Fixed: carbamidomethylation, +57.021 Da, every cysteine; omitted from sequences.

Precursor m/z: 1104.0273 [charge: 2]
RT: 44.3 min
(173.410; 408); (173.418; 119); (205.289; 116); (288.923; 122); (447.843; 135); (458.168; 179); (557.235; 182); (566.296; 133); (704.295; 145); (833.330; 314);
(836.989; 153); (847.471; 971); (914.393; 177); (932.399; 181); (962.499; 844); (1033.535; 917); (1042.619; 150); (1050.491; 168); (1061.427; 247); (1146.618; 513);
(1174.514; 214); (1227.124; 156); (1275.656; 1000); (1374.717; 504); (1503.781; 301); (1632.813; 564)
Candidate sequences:
1. SDWSVEEVELADPLAYEVR - almost certain, 99%
Modifications: none; Mass error: -1.3 ppm; Intensity explained: 83%; Backbone bonds with an ion: 9 of 18; Order not shown by the fragments: S1-V5, P13-A15, Y16-R19
Fragment annotation:
(173.410; 408) (?); (173.418; 119) (?); (205.289; 116) (?); (288.923; 122) (?); (447.843; 135) (?); (458.168; 179) (b4-H2O); (557.235; 182) (b5-H2O); (566.296; 133) (y4); (704.295; 145) (b6); (833.330; 314) (b7);
(836.989; 153) (?); (847.471; 971) (y7); (914.393; 177) (b8-H2O); (932.399; 181) (b8); (962.499; 844) (y8); (1033.535; 917) (y9); (1042.619; 150) (?); (1050.491; 168) (?); (1061.427; 247) (b9); (1146.618; 513) (y10);
(1174.514; 214) (b10); (1227.124; 156) (?); (1275.656; 1000) (y11); (1374.717; 504) (y12); (1503.781; 301) (y13); (1632.813; 564) (y14)

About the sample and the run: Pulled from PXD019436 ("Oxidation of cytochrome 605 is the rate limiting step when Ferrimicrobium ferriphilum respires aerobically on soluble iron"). In terms of species, the sample is from Ferrimicrobium acidiphilum DSM 19497. Conditions of this sample: strain: DSM 19497; material: cells. The peptides come from proteins digested with trypsin. MS instrument: Orbitrap Fusion | fragmentation: HCD.